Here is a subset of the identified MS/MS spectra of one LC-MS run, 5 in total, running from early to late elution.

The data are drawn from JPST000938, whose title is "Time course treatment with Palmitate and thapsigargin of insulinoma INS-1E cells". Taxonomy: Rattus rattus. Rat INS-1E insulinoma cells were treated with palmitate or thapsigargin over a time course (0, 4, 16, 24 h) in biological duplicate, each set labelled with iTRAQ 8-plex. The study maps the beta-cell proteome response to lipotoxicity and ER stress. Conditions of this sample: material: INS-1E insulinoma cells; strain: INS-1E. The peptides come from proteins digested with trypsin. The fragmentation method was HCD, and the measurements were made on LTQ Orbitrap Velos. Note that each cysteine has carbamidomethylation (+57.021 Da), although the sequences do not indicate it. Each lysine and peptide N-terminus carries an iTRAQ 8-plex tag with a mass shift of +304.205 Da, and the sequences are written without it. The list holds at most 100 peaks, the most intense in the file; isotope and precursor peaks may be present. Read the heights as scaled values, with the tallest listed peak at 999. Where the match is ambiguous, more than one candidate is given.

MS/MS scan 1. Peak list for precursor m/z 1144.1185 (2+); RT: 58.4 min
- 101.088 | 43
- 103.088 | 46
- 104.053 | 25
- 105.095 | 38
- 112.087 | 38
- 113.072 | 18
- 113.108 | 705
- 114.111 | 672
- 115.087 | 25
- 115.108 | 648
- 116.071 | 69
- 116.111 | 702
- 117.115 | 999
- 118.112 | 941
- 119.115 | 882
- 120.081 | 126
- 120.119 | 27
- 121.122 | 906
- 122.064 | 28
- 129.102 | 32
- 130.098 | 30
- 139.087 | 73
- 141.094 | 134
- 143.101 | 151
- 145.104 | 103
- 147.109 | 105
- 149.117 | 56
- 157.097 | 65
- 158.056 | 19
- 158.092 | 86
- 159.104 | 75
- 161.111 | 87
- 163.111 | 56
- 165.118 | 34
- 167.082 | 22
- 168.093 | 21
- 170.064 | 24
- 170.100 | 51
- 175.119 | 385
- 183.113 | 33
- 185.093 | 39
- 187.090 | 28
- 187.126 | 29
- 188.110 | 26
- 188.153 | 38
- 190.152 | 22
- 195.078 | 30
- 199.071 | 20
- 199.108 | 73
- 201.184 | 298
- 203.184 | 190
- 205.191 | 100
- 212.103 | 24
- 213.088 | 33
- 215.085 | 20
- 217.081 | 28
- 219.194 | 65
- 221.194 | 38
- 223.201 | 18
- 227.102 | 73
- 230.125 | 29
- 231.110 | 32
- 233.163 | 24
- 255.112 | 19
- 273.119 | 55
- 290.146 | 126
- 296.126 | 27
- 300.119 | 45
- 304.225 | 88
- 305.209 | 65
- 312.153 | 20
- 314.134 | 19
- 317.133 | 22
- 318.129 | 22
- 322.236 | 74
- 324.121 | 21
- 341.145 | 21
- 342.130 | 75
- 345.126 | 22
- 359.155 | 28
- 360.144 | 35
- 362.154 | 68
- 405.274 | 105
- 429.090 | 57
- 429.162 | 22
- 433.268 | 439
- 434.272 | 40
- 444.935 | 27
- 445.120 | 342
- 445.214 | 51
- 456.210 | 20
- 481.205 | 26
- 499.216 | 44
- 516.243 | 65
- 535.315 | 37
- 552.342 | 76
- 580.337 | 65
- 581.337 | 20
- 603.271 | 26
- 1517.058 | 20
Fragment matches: 112.087 = imm(R-NH3), 113.108 = reporter, 114.111 = reporter, 115.108 = reporter, 116.111 = reporter, 117.115 = reporter, 118.112 = reporter, 119.115 = reporter, 120.119 = reporter, 121.122 = reporter, 158.092 = y1-NH3, 175.119 = y1, 273.119 = y2-NH3, 290.146 = y2, 296.126 = internal SPE-H2O, 300.119 = internal SET-H2O, 305.209 = cleaved tag, 314.134 = internal SPE, 318.129 = internal SET, 324.121 = internal PED-H2O, 342.130 = internal PED, 360.144 = internal ETE, 405.274 = a1, 429.162 = internal SPED, 433.268 = b1, 434.272 = b1 iso1, 499.216 = y4-NH3, 516.243 = y4, 552.342 = a2, 580.337 = b2, 581.337 = b2 iso1, 603.271 = y5
Rank 1: QFLSETEKLSPEDR (highly likely, 90%)
Molecular formula: C86[13C]14H163N25[15N]2O33
Calculated mass: 2286.2317 Da

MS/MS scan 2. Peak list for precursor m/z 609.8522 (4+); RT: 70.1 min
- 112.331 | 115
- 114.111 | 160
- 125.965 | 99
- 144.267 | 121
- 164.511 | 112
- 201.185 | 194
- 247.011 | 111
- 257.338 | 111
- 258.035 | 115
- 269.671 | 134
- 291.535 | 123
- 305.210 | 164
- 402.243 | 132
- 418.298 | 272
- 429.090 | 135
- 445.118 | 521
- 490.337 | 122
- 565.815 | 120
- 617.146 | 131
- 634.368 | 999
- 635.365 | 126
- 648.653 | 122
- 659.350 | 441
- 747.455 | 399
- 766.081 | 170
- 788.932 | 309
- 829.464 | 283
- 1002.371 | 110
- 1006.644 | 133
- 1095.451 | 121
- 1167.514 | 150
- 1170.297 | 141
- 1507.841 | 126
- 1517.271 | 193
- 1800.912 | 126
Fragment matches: 114.111 = reporter, 305.210 = cleaved tag, 402.243 = y3, 418.298 = b1, 634.368 = b3, 635.365 = b3 iso1, 659.350 = y6, 747.455 = b4, 788.932 = y12 2+, 829.464 = y8
Rank 1: ITDIIGKEEGLGAENLR (highly likely, 90%)
Molecular formula: C92[13C]14H182N28[15N]2O34
Calculated mass: 2435.3845 Da

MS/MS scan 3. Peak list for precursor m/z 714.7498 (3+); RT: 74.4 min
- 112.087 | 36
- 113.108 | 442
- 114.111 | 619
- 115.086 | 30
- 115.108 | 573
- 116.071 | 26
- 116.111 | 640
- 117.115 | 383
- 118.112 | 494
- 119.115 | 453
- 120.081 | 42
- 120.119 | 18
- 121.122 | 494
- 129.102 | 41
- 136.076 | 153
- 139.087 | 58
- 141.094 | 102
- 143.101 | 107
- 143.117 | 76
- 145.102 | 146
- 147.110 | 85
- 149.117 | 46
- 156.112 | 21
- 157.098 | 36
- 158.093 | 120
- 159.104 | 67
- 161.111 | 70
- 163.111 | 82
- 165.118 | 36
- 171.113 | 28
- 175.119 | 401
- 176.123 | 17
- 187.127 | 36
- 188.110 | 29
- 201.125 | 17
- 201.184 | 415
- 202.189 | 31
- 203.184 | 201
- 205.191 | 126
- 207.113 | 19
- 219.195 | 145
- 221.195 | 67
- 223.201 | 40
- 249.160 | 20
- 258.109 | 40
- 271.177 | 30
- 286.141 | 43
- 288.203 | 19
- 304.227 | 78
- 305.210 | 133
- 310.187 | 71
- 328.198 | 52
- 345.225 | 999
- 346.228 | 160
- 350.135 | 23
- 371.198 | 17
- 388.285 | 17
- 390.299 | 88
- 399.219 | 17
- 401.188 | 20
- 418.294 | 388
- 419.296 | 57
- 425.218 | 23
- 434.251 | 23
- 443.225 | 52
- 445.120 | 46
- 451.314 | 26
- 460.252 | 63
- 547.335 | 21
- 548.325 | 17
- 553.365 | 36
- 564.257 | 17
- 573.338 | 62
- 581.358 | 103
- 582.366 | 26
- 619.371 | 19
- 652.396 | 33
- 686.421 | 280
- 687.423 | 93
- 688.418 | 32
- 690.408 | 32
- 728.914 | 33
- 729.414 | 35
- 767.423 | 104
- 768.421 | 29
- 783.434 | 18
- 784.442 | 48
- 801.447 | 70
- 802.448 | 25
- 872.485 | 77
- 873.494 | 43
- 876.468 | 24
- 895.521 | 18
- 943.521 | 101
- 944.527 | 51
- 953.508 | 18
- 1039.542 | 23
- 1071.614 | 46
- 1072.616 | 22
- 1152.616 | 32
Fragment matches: 112.087 = imm(R-NH3), 113.108 = reporter, 114.111 = reporter, 115.108 = reporter, 116.111 = reporter, 117.115 = reporter, 118.112 = reporter, 119.115 = reporter, 120.119 = reporter, 121.122 = reporter, 136.076 = imm(Y), 143.117 = internal GL-CO, 158.093 = y1-NH3, 171.113 = internal GL, 175.119 = y1, 176.123 = y1 iso1, 258.109 = internal AAD, 271.177 = y2-NH3, 286.141 = internal IDG, 288.203 = y2, 305.210 = cleaved tag, 328.198 = y3-NH3, 345.225 = y3, 346.228 = y3 iso1, 350.135 = internal YAD, 371.198 = internal AADI, 390.299 = a1, 399.219 = internal IIDG, 418.294 = b1, 419.296 = b1 iso1, 443.225 = y4-NH3, 460.252 = y4, 553.365 = a2, 573.338 = y5, 581.358 = b2, 582.366 = b2 iso1, 619.371 = internal ADK, 652.396 = b3, 686.421 = y6, 687.423 = y6 iso1, 688.418 = y6 iso2, 690.408 = internal ADKA, 728.914 = b8 2+, 729.414 = b8 2+ iso1, 767.423 = b4, 768.421 = b4 iso1, 783.434 = y7-H2O, 801.447 = y7, 802.448 = y7 iso1, 872.485 = y8, 873.494 = y8 iso1, 943.521 = y9, 944.527 = y9 iso1, 1071.614 = parent 2+
Rank 1: IYADKAADIIDGLR (almost certain, 99%)
Molecular formula: C82[13C]14H160N24[15N]2O28
Calculated mass: 2141.2306 Da

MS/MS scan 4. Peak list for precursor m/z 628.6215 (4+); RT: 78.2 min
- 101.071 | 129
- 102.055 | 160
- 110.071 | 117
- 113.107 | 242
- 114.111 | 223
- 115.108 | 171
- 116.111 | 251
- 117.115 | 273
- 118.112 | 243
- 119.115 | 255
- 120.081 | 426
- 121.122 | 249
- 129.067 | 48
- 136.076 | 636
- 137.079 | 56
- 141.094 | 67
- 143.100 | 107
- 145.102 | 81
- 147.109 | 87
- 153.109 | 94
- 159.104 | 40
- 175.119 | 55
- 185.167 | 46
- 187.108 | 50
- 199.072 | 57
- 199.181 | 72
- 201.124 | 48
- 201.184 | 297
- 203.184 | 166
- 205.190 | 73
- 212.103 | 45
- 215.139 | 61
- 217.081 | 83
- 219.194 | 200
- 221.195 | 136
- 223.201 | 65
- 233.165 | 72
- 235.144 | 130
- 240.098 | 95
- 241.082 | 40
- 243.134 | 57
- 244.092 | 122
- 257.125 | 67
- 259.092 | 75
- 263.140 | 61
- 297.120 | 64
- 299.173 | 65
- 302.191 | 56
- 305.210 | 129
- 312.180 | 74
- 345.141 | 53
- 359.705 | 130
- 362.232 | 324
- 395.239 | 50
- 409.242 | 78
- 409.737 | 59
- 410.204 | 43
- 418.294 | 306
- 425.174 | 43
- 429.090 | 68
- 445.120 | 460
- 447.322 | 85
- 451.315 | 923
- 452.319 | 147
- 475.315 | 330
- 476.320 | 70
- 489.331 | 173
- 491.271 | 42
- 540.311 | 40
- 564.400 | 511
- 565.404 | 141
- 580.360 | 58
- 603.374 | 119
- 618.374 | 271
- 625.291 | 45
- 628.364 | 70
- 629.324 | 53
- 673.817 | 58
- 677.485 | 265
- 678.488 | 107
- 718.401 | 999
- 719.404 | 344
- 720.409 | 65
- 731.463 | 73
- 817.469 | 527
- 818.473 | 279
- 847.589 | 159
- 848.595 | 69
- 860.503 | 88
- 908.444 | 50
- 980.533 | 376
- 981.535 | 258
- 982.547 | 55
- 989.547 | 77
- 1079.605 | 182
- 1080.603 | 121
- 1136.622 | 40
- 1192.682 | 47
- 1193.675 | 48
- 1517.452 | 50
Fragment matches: 101.071 = imm(Q), 102.055 = imm(E), 113.107 = reporter, 114.111 = reporter, 115.108 = reporter, 116.111 = reporter, 117.115 = reporter, 118.112 = reporter, 119.115 = reporter, 121.122 = reporter, 136.076 = imm(Y), 137.079 = imm(Y) iso1, 199.072 = internal SE-H2O, 201.124 = internal LS, 217.081 = internal SE, 235.144 = internal VY-CO, 244.092 = internal QD, 257.125 = internal QQ, 263.140 = internal VY, 299.173 = internal QGL, 305.210 = cleaved tag, 345.141 = internal SEQ, 362.232 = b1, 447.322 = a2, 451.315 = y1, 452.319 = y1 iso1, 475.315 = b2, 476.320 = b2 iso1, 564.400 = y2, 565.404 = y2 iso1, 603.374 = b3, 677.485 = y3, 678.488 = y3 iso1, 718.401 = b4, 719.404 = b4 iso1, 720.409 = b4 iso2, 817.469 = b5, 818.473 = b5 iso1, 847.589 = y5, 848.595 = y5 iso1, 980.533 = b6, 981.535 = b6 iso1, 982.547 = b6 iso2, 1079.605 = b7, 1080.603 = b7 iso1, 1192.682 = b8, 1193.675 = b8 iso1
Rank 1: GIQDVYVLSEQQGLLLK (almost certain, 99%)
Molecular formula: C100[13C]14H191N27[15N]2O33
Calculated mass: 2510.4569 Da

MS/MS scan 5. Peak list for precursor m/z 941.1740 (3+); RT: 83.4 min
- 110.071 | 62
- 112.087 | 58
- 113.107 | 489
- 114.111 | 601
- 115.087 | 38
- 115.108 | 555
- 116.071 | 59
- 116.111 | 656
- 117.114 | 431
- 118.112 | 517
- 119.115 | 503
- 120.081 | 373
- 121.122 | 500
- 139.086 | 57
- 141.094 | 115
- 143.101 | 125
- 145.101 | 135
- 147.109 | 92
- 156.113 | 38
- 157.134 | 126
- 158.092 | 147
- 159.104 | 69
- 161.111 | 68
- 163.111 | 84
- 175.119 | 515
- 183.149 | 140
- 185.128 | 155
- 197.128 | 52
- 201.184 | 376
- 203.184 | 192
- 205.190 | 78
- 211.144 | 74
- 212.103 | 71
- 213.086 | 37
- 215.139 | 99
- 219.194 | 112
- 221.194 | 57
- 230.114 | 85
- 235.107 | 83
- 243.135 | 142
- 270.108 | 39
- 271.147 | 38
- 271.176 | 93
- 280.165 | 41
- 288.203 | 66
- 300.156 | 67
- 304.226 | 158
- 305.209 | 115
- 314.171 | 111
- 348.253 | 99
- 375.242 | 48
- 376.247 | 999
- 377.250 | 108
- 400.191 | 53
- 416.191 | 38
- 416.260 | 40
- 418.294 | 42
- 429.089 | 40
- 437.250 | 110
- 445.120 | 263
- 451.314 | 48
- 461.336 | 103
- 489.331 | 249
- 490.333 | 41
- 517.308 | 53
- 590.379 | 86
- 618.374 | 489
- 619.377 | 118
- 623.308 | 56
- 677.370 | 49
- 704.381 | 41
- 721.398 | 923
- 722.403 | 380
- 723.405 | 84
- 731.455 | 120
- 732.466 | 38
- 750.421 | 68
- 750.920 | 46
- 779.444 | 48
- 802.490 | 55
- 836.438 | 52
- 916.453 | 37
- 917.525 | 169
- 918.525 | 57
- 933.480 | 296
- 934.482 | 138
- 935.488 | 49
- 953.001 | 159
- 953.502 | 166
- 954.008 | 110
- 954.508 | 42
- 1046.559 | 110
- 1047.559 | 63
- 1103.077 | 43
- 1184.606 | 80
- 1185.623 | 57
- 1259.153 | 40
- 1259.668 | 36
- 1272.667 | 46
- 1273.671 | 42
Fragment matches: 112.087 = imm(R-NH3), 113.107 = reporter, 114.111 = reporter, 115.108 = reporter, 116.111 = reporter, 117.114 = reporter, 118.112 = reporter, 119.115 = reporter, 121.122 = reporter, 157.134 = internal IA-CO, 158.092 = y1-NH3, 175.119 = y1, 183.149 = internal PL-CO, 185.128 = internal IA, 211.144 = internal PL, 212.103 = internal NP, 213.086 = internal PD, 215.139 = internal LE-CO, 230.114 = internal TQ, 235.107 = internal FS, 243.135 = internal LE, 270.108 = internal PDG, 271.176 = y2-NH3, 288.203 = y2, 300.156 = internal IAD, 305.209 = cleaved tag, 314.171 = internal EIA, 348.253 = a1, 376.247 = b1, 377.250 = b1 iso1, 416.260 = y3, 461.336 = a2, 489.331 = b2, 490.333 = b2 iso1, 517.308 = y4, 590.379 = a3, 618.374 = b3, 619.377 = b3 iso1, 704.381 = y6-NH3, 721.398 = y6, 722.403 = y6 iso1, 723.405 = y6 iso2, 731.455 = b4, 732.466 = b4 iso1, 750.421 = y13 2+, 750.920 = y13 2+ iso1, 802.490 = b5, 836.438 = y7, 916.453 = y8-NH3, 917.525 = b6, 918.525 = b6 iso1, 933.480 = y8, 934.482 = y8 iso1, 935.488 = y8 iso2, 953.001 = y17 2+, 953.502 = y17 2+ iso1, 954.008 = y17 2+ iso2, 954.508 = y17 2+ iso3, 1046.559 = y9, 1047.559 = y9 iso1, 1259.153 = b21-NH3 2+, 1259.668 = b21-NH3 2+ iso1, 1272.667 = y11-NH3, 1273.671 = y11-NH3 iso1
Rank 1: ALEIADFSGNPLSRLPDGFTQLR (almost certain, 99%)
Molecular formula: C119[13C]7H201N34[15N]O38
Calculated mass: 2820.5077 Da